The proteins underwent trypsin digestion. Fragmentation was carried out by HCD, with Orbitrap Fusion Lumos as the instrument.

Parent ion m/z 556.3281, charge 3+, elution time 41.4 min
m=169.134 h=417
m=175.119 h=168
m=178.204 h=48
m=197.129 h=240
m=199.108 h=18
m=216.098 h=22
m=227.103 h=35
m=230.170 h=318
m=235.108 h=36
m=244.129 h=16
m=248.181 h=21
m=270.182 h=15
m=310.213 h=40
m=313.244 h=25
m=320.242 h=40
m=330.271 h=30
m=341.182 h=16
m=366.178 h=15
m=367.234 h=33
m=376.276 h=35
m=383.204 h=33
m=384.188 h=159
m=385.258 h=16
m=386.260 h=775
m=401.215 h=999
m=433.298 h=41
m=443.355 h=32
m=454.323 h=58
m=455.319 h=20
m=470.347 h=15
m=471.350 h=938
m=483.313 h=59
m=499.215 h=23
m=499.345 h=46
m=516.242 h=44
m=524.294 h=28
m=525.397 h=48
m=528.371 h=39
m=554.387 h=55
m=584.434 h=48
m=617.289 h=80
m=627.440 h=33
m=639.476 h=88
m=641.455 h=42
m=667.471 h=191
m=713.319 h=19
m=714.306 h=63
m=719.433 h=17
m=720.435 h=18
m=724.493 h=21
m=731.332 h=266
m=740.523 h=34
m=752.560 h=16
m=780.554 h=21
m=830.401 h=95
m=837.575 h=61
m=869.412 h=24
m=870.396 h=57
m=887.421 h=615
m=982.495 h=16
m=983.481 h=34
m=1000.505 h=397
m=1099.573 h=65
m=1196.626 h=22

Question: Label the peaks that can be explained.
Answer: 175.119 y1 +R; 401.215 y3 +PE; 516.242 y4 +D; 617.289 y5 +T; 731.332 y6 +N; 830.401 y7 +V; 887.421 y8 +G; 1000.505 y9 +I; 1099.573 y10 +V; 1196.626 y11 +P; 471.350 b2 +LK(tmt); 667.471 b4 +PV; 780.554 b5 +I; 837.575 b6 +G; 383.204 y3-H2O; 384.188 y3-NH3; 499.215 y4-NH3; 713.319 y6-H2O; 714.306 y6-NH3; 869.412 y8-H2O; 870.396 y8-NH3; 982.495 y9-H2O; 983.481 y9-NH3; 454.323 b2-NH3; 443.355 a2; 639.476 a4; 752.560 a5; 169.134 int. PV-CO; 197.129 int. PV; 199.108 int. PE-CO; 216.098 int. NT; 227.103 int. PE; 270.182 int. VIG; 310.213 int. PVI; 367.234 int. PVIG; 455.319 int. K(tmt)P; 554.387 int. K(tmt)PV; 230.170 whole tag

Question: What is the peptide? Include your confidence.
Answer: {"LK(tmt)PVIGVNTDPER": "99%"}

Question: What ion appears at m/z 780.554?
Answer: Ion b5 is the peak at m/z 780.554: the first 5 residues (LKPVI), charge 1+.

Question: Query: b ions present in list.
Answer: b2, b4, b5 and b6.